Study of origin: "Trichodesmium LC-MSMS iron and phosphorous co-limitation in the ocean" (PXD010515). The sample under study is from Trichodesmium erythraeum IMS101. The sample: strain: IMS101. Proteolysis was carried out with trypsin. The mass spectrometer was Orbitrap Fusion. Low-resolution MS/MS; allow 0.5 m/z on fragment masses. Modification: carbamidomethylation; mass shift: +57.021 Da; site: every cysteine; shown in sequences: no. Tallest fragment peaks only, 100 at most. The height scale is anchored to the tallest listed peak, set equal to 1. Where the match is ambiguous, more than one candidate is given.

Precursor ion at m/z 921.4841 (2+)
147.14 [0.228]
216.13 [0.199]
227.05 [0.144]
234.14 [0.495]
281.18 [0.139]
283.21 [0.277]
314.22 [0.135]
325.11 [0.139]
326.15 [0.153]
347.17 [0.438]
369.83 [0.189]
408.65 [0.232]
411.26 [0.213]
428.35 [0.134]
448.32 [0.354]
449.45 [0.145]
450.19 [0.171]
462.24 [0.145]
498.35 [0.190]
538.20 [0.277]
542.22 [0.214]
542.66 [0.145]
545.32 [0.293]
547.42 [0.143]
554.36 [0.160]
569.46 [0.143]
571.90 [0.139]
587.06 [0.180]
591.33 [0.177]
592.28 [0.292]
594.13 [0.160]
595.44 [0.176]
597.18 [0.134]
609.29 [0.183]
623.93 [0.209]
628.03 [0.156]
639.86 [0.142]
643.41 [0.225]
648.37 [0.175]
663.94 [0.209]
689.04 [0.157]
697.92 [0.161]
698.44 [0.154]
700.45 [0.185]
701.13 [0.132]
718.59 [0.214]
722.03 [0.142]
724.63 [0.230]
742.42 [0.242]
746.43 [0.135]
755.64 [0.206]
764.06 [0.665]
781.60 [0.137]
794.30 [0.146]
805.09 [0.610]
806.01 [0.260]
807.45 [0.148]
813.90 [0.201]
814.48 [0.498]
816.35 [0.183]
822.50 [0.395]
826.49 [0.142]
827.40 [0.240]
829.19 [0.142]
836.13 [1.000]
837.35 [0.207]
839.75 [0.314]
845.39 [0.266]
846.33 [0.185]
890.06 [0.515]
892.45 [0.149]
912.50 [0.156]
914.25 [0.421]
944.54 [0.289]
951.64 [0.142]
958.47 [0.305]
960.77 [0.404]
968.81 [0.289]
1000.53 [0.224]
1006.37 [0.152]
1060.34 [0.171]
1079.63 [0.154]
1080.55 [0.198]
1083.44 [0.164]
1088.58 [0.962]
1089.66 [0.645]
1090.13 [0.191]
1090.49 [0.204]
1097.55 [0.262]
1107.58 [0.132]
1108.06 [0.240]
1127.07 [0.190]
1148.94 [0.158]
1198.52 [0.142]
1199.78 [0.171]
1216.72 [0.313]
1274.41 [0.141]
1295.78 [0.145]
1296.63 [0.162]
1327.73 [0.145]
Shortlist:
1) KSPANQQPVETDVTLSK (99%)
PTMs: none
Elemental formula: C78H132N22O29
Precursor error: +0.3 ppm
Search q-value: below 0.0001
From protein: CpcD phycobilisome linker-like (Tery_0986, Q117F8)
Protein positions: 268-284
Organism: Trichodesmium erythraeum
Neutral mass: 1840.954 Da
Ion assignments:
1088.58  y10+
1089.66  y10+ M+1
805.09  b15++ or y15-H2O++
234.14  y2+
347.17  y3+
448.32  y4+
1216.72  y11+
147.14  y1+
813.90  y15++
216.13  b2+
498.35  b5+
609.29  b6-NH3+
912.50  parent-H2O++
1079.63  b10+
892.45  y8+
449.45  y4+ M+1
547.42  y5+
746.43  y7-NH3+